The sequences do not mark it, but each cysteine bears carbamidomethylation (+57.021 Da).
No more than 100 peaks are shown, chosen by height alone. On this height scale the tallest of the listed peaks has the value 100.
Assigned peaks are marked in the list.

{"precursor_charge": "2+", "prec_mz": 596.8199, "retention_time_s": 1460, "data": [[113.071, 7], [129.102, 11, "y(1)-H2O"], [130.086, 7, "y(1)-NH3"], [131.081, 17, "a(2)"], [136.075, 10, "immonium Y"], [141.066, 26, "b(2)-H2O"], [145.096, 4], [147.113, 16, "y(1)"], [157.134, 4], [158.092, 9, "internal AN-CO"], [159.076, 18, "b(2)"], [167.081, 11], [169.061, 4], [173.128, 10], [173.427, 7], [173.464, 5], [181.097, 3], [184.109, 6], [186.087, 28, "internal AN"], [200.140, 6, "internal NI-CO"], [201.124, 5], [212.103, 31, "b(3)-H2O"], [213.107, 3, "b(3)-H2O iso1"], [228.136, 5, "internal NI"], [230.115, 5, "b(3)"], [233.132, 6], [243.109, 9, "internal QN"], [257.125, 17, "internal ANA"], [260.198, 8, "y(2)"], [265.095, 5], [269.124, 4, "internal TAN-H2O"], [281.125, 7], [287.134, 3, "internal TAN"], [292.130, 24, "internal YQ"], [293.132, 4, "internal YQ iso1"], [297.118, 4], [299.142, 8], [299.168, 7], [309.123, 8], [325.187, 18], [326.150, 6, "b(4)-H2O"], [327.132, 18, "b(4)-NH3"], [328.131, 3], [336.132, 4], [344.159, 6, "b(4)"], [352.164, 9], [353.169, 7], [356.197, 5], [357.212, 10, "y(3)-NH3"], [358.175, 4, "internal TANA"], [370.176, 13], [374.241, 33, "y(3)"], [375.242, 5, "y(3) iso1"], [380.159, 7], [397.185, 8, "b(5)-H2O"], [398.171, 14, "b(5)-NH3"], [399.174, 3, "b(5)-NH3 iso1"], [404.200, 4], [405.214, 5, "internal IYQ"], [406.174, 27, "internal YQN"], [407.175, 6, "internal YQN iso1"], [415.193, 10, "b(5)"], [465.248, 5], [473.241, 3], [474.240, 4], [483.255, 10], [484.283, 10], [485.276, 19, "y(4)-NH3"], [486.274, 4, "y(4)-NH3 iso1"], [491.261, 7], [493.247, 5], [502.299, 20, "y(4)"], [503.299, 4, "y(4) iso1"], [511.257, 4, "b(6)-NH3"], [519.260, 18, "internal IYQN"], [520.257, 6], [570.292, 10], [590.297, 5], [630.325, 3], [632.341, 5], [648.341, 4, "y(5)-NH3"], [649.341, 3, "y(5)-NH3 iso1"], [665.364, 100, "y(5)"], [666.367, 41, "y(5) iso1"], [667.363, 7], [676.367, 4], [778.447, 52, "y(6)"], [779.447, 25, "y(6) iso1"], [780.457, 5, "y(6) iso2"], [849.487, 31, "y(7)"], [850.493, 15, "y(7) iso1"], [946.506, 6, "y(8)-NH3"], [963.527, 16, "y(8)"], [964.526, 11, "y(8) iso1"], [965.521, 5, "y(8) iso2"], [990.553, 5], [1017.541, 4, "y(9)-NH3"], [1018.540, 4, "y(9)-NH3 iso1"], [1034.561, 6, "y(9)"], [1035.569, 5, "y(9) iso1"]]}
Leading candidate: GTANAIYQNIK, confident, 99%
Chemical formula: C52H85N15O17 | Precursor mass error: +0.4 ppm | Explained intensity: 75% | Bonds covered: 9 of 10 | From protein: Glucose-1-phosphate adenylyltransferase (glgC, Q8RF63) | Location: 105-115 | Species: Fusobacterium nucleatum

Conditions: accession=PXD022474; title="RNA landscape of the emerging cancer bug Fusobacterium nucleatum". The material is from Fusobacterium nucleatum subsp. nucleatum ATCC 23726. Recorded for this sample: strain: ATCC 23726. Proteolytic enzyme: trypsin. Acquisition details: instrument Orbitrap Fusion, fragmentation HCD.